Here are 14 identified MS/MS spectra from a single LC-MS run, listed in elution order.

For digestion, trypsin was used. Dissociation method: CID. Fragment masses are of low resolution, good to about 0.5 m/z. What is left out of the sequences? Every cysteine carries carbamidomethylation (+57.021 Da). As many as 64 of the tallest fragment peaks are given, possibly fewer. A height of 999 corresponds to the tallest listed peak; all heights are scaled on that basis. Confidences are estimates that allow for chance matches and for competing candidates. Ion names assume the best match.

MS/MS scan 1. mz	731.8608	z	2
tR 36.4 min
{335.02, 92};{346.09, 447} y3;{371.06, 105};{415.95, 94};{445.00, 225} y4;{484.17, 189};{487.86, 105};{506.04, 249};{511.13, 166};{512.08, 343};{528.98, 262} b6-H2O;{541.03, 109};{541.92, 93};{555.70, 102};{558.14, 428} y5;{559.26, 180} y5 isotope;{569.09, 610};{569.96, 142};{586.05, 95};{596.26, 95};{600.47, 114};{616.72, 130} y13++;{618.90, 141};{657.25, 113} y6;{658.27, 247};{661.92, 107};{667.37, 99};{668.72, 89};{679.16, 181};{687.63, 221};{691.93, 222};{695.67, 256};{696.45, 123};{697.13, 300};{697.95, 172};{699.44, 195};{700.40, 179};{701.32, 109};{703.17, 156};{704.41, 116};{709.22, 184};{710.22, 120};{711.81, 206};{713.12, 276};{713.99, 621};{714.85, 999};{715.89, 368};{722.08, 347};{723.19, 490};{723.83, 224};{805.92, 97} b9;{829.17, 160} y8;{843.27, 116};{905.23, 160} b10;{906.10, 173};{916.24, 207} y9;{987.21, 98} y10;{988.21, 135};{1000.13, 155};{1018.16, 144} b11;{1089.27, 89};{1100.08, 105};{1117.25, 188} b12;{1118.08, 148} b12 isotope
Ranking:
1. DDGSTASTAVLVGNR [99%]

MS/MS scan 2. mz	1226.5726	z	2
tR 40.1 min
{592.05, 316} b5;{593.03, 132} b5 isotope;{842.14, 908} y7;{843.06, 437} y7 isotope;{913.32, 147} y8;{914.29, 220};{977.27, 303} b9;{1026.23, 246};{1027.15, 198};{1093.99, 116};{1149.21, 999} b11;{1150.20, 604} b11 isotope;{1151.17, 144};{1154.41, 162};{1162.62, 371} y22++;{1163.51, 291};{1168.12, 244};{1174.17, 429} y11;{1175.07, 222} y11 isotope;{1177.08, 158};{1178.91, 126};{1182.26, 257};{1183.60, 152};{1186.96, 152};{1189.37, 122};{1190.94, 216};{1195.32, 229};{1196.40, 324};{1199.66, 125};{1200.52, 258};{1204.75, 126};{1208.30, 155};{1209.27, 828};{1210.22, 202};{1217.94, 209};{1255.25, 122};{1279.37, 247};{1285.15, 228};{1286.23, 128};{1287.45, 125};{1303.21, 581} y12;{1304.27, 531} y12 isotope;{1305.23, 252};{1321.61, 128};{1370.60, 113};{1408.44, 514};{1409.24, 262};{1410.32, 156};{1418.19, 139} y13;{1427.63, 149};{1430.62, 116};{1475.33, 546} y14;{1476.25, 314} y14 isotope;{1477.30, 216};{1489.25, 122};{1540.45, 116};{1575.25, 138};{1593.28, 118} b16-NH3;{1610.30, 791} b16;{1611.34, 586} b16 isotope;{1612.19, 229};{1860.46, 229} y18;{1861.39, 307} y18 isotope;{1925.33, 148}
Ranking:
1. KYGQDATNVGDEGGFAPNIQENK [90%]

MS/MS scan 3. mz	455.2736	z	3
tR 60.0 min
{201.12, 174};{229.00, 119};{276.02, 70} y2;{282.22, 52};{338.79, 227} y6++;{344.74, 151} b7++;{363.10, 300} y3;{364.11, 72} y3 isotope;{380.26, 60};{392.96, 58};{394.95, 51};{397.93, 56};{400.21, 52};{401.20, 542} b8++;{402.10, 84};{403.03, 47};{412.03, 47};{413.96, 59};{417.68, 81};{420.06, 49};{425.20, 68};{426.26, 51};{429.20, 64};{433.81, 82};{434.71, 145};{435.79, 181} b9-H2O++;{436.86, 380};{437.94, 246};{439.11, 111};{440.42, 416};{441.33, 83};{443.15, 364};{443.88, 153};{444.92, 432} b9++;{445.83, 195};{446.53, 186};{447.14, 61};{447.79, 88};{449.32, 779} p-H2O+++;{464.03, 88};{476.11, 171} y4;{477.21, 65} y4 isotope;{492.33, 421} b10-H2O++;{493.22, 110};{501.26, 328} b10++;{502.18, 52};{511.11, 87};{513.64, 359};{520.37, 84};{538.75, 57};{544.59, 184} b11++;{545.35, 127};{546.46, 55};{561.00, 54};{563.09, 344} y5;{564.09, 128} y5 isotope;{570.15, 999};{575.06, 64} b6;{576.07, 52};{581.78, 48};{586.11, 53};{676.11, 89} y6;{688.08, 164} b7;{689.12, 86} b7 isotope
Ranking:
1. HGILPGILSLSTR [99%]

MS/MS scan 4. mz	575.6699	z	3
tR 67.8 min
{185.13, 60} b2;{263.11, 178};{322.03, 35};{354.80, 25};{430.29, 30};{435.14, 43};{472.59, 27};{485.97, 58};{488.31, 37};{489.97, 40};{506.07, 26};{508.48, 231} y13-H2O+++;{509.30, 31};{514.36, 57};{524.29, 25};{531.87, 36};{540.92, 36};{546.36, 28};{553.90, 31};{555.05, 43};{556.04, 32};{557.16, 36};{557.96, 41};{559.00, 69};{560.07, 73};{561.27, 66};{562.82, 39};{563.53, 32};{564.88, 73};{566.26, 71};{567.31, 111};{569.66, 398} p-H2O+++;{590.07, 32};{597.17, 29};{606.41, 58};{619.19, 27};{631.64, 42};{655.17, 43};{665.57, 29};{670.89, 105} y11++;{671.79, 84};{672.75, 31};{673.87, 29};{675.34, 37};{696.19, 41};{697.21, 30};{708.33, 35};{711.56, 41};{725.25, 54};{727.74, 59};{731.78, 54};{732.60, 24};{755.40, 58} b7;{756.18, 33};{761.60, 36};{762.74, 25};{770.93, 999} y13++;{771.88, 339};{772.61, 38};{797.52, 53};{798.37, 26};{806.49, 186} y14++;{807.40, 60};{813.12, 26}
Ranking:
1. IASLEQIYLHSLPIK [99%]

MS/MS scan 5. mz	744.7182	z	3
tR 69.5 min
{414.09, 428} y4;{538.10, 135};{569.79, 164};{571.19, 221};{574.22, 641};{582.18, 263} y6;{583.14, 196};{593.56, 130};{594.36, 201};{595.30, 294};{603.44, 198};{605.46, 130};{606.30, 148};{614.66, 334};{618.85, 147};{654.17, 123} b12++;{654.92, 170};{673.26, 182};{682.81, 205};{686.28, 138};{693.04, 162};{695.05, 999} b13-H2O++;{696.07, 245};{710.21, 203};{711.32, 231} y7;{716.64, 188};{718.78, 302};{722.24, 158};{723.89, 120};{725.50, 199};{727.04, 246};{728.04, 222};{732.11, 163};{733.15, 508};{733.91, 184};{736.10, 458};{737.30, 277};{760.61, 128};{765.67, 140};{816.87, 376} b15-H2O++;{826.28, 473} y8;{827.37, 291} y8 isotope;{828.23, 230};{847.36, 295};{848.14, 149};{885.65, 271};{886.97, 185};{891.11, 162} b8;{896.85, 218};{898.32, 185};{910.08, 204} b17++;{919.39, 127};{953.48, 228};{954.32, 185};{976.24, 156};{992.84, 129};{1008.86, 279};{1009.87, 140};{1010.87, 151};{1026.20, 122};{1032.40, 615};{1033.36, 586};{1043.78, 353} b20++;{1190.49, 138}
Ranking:
1. VDTNSNLFTTITVDEPAPGLK [90%]

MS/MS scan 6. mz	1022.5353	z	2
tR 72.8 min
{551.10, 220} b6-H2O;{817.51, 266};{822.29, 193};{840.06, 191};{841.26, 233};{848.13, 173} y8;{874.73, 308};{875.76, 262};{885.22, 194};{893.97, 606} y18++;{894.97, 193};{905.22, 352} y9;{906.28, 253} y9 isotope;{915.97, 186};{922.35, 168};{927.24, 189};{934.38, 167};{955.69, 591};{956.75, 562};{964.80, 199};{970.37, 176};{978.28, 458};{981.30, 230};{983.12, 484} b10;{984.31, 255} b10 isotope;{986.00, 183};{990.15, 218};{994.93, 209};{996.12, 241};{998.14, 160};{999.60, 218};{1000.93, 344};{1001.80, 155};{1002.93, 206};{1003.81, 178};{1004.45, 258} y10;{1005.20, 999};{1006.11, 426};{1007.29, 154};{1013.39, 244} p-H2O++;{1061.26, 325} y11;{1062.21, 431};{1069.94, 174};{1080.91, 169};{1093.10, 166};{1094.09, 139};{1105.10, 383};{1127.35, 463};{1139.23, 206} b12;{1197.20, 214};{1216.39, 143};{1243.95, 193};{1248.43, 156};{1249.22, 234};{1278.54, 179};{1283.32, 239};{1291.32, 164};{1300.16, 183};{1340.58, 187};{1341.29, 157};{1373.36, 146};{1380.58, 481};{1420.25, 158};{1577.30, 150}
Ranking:
1. AGEPITADDLGVGGALTVLM[Oxidation]K [90%]

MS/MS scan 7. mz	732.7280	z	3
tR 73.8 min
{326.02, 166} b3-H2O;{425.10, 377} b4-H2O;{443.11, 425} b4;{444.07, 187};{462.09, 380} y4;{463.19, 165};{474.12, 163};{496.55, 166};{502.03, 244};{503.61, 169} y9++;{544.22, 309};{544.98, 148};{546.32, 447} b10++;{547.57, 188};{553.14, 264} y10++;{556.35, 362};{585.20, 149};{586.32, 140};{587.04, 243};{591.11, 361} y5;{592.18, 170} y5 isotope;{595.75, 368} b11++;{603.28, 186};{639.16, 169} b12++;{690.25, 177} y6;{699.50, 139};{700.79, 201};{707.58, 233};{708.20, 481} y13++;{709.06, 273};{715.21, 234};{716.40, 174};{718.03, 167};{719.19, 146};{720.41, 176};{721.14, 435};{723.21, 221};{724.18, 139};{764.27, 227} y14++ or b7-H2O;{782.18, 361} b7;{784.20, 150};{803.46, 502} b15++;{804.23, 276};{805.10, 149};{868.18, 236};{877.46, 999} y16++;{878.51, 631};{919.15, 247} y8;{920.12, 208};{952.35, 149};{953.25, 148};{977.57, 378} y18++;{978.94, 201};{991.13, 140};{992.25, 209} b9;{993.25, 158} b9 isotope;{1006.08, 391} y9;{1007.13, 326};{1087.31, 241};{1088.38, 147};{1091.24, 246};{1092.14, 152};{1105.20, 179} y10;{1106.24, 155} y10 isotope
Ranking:
1. IETVPELPLVVSDNVESVEK [99%]

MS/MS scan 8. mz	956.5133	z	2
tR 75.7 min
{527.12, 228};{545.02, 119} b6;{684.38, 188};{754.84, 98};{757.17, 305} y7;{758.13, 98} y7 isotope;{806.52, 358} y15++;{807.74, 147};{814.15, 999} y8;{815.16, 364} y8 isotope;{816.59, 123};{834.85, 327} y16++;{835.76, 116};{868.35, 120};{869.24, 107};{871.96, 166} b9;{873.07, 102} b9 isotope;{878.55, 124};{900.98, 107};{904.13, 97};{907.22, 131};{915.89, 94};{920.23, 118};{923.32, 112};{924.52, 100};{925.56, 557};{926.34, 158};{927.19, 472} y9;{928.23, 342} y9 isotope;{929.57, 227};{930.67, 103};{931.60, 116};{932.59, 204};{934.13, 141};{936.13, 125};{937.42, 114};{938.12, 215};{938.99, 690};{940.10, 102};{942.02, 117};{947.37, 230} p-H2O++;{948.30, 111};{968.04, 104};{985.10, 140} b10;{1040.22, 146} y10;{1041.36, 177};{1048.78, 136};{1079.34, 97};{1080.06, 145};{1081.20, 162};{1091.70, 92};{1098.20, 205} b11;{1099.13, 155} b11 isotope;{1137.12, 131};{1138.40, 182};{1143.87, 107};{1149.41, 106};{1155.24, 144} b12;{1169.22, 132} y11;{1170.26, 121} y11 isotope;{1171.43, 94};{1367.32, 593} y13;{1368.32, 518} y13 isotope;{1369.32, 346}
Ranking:
1. VGSGPFPTEILGPSGDLLR [99%]

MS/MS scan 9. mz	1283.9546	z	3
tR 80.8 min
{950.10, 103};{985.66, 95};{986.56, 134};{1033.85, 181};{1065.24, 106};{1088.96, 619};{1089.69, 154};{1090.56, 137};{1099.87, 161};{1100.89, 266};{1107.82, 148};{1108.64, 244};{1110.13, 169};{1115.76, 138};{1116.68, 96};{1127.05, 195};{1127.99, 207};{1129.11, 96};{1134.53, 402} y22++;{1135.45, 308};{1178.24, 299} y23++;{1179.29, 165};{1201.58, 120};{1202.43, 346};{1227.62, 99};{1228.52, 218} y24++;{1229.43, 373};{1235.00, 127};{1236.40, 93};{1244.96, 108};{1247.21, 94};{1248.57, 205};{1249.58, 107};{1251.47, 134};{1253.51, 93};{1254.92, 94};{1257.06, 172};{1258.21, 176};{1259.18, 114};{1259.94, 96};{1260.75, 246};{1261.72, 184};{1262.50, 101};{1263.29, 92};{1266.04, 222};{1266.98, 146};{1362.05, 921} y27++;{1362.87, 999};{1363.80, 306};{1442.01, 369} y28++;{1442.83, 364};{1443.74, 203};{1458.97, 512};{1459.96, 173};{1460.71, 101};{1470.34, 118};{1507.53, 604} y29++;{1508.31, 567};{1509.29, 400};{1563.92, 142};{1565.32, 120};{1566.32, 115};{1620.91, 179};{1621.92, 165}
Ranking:
1. FVFSGANIMCPGLTSPGGALDEEVEAERPVAIMAEGK [90%]

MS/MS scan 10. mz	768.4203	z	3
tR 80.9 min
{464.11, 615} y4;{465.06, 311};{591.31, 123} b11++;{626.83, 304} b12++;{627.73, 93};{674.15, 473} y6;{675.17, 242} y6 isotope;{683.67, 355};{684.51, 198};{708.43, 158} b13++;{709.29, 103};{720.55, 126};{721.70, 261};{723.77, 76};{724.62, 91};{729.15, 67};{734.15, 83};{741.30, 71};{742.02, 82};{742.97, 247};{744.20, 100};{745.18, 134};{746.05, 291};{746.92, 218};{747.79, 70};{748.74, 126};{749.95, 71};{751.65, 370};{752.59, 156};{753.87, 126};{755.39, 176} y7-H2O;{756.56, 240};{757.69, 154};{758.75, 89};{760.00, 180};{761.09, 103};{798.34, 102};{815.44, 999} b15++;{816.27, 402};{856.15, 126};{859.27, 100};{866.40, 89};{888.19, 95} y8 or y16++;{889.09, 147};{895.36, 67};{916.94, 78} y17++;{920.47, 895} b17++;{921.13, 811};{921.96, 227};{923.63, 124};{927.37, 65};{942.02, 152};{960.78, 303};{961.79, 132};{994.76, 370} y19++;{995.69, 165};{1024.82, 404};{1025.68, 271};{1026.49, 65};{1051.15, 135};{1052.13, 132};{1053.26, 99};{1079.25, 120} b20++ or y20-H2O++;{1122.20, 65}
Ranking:
1. KWVGGEVIQALAYDVPIPGYK [90%]

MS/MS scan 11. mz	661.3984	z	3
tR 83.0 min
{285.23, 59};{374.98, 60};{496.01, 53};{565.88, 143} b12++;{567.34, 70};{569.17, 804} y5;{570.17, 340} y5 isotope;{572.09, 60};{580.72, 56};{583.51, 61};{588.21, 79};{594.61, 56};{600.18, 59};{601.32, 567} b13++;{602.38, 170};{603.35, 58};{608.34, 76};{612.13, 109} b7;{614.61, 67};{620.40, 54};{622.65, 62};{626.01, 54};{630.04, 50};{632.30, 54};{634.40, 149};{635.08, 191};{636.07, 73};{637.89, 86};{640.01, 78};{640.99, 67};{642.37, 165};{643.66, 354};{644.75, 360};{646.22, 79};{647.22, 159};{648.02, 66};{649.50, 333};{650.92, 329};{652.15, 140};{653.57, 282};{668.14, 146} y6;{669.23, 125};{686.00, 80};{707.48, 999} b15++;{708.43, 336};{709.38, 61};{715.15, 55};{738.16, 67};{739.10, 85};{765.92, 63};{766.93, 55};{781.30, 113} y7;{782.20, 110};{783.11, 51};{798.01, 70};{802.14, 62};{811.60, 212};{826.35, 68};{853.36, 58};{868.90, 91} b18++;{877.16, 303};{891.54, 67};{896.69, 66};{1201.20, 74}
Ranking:
1. VLVTGAAGQIGYALVPLIAR [90%]

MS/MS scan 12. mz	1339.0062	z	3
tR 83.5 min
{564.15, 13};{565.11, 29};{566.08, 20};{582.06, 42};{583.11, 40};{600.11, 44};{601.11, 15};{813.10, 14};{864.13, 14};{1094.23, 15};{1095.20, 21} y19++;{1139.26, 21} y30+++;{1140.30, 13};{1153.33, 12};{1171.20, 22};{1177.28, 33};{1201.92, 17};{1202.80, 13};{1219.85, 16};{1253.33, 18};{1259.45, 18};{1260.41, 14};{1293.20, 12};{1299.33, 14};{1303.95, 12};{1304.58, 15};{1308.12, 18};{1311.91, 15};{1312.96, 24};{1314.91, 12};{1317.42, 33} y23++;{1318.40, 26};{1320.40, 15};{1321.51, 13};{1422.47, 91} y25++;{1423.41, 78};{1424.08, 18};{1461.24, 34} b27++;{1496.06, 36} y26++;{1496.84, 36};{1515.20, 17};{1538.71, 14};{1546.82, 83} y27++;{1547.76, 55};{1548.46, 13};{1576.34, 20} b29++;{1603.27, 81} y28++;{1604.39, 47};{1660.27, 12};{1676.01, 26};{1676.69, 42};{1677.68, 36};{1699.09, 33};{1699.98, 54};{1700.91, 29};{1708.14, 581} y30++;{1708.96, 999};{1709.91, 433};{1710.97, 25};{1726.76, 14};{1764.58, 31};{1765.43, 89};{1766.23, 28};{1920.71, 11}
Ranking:
1. GSITQIPILTM[Oxidation]PNDDITHPTPDLTGYITEGQIYIDR [90%]

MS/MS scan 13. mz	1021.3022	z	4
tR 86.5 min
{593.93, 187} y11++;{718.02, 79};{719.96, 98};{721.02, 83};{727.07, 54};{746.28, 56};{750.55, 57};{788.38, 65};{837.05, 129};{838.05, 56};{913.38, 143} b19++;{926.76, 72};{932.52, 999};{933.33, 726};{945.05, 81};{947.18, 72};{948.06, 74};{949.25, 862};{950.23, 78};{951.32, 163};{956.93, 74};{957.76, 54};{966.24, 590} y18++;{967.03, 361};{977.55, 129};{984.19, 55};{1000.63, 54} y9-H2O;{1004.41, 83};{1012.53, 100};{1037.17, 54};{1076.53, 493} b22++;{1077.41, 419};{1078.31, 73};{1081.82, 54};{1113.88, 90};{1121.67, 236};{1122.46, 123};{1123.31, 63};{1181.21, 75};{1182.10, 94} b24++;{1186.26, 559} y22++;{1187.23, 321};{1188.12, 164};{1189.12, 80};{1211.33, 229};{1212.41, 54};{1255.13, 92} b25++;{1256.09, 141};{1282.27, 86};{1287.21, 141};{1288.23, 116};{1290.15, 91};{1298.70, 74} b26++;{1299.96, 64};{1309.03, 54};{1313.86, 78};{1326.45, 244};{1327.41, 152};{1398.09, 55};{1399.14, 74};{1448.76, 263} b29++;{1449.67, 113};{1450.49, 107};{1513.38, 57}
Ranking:
1. TGLPVEQVNVPVVGGHAGITILPLFSQATPAANLSEEDIK [90%]

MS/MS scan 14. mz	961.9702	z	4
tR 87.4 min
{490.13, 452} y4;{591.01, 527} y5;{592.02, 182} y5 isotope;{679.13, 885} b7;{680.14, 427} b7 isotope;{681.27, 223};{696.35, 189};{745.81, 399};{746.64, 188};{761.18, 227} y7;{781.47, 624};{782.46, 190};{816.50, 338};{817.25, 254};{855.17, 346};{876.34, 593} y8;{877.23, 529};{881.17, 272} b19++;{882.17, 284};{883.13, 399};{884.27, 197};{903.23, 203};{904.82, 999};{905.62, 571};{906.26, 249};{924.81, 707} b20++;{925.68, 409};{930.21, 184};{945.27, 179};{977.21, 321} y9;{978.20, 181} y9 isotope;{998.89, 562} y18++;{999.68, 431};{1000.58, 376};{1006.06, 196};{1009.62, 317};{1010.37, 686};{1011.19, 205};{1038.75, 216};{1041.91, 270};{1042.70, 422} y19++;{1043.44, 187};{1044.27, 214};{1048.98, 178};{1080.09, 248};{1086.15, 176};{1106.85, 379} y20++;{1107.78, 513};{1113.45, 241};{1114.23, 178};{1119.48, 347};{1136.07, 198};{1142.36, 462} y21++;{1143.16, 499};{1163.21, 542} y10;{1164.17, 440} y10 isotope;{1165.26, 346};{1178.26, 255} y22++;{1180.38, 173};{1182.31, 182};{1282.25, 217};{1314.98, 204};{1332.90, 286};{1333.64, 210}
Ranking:
1. VTPQPGVPSEEAGAAVAAESSTGTWTTVWTDGLTSLDR [90%]